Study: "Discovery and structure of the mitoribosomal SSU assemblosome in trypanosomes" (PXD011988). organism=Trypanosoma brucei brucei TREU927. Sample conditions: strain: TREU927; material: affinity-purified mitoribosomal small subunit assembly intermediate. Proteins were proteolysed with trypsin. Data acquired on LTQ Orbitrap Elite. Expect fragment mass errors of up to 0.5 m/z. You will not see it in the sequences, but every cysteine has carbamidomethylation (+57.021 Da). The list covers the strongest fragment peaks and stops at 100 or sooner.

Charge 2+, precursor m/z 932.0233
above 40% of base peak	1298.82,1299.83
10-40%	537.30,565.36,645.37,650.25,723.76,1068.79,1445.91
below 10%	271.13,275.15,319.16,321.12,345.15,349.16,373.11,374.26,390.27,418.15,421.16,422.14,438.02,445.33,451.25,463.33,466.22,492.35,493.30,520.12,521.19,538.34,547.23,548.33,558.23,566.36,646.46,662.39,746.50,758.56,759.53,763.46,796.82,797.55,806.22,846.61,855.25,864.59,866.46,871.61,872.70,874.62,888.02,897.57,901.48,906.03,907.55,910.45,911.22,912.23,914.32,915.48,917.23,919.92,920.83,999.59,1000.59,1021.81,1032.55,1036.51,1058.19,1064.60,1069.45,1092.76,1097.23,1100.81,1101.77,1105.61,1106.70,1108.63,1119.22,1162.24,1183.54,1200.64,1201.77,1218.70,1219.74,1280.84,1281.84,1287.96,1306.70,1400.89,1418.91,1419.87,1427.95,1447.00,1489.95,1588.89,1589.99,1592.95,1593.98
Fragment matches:
- y2, 275.15
- y3, 374.26
- y4, 445.33
- y6, 645.37
- y7, 758.56
- y8, 871.61
- y9, 999.59
- y10, 1100.81
- y12, 1298.82
- y12++, 650.25
- y13, 1445.91
- y13++, 723.76
- y14, 1592.95
- b5, 418.15
- b6, 565.36
- b11, 1105.61
- b12, 1218.70
- b14, 1418.91
- b15, 1489.95
- b16, 1588.89
- y12-H2O, 1280.84
- b6-H2O, 547.23
- b12-H2O, 1200.64
- a5, 390.27
- a6, 537.30
- b6-H2O 13C, 548.33
- b6 13C, 566.36
- y6 13C, 646.46
- y7 13C, 759.53
- y8 13C, 872.70
- y9 13C, 1000.59
- y10 13C, 1101.77
- b11 13C, 1106.70
- b12 13C, 1219.74
- y12 13C, 1299.83
- b14 13C, 1419.87
- y13 13C, 1447.00
- y14 13C, 1593.98
Proposed peptide: GGGVFFPTTQLLSLAVQK
Confidence: 99%
Modified residues: none; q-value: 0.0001; Neutral mass: 1862.032 Da